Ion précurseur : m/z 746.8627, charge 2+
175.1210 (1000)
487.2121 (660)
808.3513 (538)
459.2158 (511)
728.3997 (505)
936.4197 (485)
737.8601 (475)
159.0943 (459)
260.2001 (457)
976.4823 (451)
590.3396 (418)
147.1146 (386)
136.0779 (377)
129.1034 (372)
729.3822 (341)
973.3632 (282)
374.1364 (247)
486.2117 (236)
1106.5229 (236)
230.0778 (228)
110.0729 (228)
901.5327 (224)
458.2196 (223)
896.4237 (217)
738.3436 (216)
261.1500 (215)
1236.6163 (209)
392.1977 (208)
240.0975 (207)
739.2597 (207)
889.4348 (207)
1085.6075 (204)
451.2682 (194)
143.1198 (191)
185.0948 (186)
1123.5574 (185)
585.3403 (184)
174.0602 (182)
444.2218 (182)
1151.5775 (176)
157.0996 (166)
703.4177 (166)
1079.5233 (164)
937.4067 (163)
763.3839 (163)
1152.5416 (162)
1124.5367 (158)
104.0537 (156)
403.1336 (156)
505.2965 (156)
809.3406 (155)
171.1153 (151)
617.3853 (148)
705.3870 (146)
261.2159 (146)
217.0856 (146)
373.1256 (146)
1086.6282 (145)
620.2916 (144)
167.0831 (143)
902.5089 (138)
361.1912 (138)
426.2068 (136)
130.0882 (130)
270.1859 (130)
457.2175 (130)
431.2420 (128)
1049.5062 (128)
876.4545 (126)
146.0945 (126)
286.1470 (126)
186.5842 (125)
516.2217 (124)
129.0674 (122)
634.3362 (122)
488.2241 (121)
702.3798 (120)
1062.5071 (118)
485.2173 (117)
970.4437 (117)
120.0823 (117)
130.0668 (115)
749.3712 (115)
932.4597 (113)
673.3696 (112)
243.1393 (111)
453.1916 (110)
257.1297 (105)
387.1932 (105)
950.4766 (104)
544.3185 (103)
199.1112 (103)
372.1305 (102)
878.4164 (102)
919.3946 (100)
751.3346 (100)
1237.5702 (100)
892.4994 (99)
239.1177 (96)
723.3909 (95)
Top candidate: GLDTGLQGMC(cam)VGER
Probability correct: 90%
Error: +20.0 ppm | Share of listed intensity explained: 22% | Backbone bonds with an ion: 10 of 13 | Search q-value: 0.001 | Species: Homo sapiens | Peptide ends: one end was not made by the enzyme | Stretches of unproven order: G1-L2, C10-V11, G12-E13
Annotation: 104.0537 [immonium M], 143.1198 [a2], 171.1153 [b2], 175.1210 [y1], 286.1470 [b3], 361.1912 [y3], 387.1932 [b4], 426.2068 [b5-H2O], 620.2916 [y5], 737.8601 [parent-H2O++], 738.3436 [parent-NH3++], 751.3346 [y6], 808.3513 [y7], 919.3946 [y8-NH3], 936.4197 [y8], 1049.5062 [y9], 1106.5229 [y10]

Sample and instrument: organism=Homo sapiens. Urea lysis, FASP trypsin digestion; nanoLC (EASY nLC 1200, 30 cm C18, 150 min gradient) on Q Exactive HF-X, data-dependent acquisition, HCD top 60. Sample details: strain: HK-2; material: cells; treatment: sodium oxalate. Digestion of the proteins employed trypsin. The fragmentation method was HCD.